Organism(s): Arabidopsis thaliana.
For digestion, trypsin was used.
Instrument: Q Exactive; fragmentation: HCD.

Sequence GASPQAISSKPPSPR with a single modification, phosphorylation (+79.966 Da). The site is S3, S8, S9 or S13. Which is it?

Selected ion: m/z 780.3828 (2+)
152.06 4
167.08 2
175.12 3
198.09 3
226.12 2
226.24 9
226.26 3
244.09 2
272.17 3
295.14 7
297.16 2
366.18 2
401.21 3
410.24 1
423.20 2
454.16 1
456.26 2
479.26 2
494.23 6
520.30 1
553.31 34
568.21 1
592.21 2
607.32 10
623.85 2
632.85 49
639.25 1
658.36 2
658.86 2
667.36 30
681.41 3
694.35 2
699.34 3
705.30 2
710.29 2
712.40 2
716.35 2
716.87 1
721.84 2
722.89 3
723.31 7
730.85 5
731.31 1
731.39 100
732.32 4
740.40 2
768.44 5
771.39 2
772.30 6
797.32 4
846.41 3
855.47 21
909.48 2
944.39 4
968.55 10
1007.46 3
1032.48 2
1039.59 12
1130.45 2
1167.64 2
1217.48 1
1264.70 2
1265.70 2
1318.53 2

The ion evidence from y12++ at 632.85, y8 at 855.47 and y10 at 1039.59 matches a modified S3 and not a modification on S8. Checked against y12++ at 632.85, y8 at 855.47 and y10 at 1039.59: S3 fits, no fit for S9. Ion evidence (y5 at 553.31, y12++ at 632.85 and y8 at 855.47) fits S3, not S13. The site of modification is S3; the peptide is GAS[Phospho]PQAISSKPPSPR.

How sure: firm
Peak annotations: 175.12 y1, 272.17 y2, 456.26 y4, 553.31 y5, 681.41 y6, 768.44 y7, 855.47 y8, 968.55 y9, 1039.59 y10, 520.30 y10++, 1167.64 y11, 1264.70 y12, 632.85 y12++, 716.35 y13++, 592.21 b6, 705.30 b7, 1007.46 b10, 623.85 y12-H2O++, 667.36 y13-H3PO4++, 198.09 b3-H3PO4, 295.14 b4-H3PO4, 423.20 b5-H3PO4, 494.23 b6-H3PO4, 607.32 b7-H3PO4, 694.35 b8-H3PO4, 909.48 b10-H3PO4, 731.39 precursor-H3PO4++, 226.12 int(PQ), 297.16 int(PQA), 410.24 int(PQAI), 1265.70 y12 isotope